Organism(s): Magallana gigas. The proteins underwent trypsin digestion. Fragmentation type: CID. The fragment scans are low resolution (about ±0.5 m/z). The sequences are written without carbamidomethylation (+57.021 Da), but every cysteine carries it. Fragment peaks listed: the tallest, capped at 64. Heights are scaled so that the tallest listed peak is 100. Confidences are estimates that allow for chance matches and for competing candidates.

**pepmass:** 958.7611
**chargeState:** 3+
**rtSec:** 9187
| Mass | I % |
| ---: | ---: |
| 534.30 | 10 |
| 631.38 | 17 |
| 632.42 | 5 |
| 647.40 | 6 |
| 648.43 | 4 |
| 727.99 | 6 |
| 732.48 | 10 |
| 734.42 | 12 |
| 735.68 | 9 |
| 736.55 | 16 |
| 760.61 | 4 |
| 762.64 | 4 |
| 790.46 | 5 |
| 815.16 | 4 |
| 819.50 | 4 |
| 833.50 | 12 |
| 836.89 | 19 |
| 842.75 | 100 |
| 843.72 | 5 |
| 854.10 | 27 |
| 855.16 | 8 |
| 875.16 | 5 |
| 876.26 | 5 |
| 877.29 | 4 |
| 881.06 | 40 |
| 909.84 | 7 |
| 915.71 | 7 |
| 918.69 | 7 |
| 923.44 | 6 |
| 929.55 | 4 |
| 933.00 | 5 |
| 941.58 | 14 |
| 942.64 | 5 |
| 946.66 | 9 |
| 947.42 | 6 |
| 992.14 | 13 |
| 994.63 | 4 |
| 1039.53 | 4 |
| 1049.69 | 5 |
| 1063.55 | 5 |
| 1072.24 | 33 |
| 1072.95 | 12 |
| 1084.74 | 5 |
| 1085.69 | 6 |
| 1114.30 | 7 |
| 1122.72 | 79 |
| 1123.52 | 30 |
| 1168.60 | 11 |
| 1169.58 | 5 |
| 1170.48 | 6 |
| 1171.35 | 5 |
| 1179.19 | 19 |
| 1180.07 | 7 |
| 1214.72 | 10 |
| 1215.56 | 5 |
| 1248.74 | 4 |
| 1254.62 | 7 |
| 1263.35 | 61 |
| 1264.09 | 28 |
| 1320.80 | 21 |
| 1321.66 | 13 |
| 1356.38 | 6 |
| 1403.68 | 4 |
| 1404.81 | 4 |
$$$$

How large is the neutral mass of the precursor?
2873.261 Da, the result of (m/z minus 1.00728) times 3.

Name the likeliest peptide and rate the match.
YADPALTCFEPETMGNMIVGMDFHK, 0.99

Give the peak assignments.
734.42 is y6 | 833.50 is y7 | 946.66 is y8 | 1248.74 is y11 | 854.10 is y15++ | 918.69 is y16++ | 992.14 is y17++ | 1072.24 is y18++ | 1122.72 is y19++ | 1179.19 is y20++ | 1214.72 is y21++ | 1263.35 is y22++ | 1320.80 is y23++ | 881.06 is y23+++ | 631.38 is b6 | 732.48 is b7 | 1039.53 is b9 | 1168.60 is b10 | 929.55 is y8-NH3 | 842.75 is b15++ or y22+++ | 632.42 is b6 isotope | 1169.58 is b10 isotope

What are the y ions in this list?
y6, y7, y8, y11, y15, y16, y17, y18, y19, y20, y21, y22 and y23.

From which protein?
calcium/calmodulin-dependent protein kinase (CGI_10026068, K1PZN1), residues 383 to 407; number of other genes with the same peptide: 1.

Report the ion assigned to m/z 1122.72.
At m/z 1122.72 the ion is y19++, which denotes the last 19 residues (TCFEPETMGNMIVGMDFHK), charge 2+.

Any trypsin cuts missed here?
Zero.